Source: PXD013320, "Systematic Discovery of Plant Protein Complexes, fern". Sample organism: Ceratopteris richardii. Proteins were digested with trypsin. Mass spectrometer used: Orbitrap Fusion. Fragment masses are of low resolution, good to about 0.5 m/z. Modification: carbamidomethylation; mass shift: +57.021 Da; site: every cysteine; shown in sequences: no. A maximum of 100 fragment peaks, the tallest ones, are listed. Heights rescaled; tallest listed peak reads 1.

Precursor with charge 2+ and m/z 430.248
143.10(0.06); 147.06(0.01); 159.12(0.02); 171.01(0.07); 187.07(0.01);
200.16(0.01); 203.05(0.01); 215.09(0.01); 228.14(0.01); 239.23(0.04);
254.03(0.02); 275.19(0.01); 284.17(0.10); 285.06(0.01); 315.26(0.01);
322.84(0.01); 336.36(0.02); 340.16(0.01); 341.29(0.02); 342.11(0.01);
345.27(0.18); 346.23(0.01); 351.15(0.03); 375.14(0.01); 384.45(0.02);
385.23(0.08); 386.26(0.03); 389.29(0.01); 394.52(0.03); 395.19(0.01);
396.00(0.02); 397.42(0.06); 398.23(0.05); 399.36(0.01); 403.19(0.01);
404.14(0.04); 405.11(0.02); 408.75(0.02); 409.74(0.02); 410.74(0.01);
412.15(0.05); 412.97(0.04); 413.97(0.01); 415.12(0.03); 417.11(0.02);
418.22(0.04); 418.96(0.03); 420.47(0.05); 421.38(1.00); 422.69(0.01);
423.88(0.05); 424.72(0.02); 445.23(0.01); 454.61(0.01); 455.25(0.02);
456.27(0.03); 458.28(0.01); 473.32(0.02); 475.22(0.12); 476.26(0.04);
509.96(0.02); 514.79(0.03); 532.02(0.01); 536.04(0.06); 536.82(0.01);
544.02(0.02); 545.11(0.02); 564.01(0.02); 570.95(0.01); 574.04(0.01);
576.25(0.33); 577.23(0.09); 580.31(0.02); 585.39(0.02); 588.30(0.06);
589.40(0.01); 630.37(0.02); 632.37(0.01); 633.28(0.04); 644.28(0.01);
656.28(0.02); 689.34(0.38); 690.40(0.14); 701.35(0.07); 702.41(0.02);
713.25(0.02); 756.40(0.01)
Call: GLLTAEAGK
Certainty: very high, 99%
Modifications: none
Chemical formula: C37H66N10O13
Calculated monoisotopic mass: 858.4811 Da
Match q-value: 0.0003
Protein match: protein disulfide-isomerase (KP509_12G069100, A0A8T2TLX0)
Position in protein: 258-266
Assigned peaks:
a2 143.10
b2 171.01
b3 284.17
y7 2+ 345.27
b4 385.23
y4 404.14
parent-H2O 2+ 421.38
b5 456.27
y5 475.22
y5 isotope 476.26
y6 576.25
y6 isotope 577.23
b7 656.28
y7 689.34
y7 isotope 690.40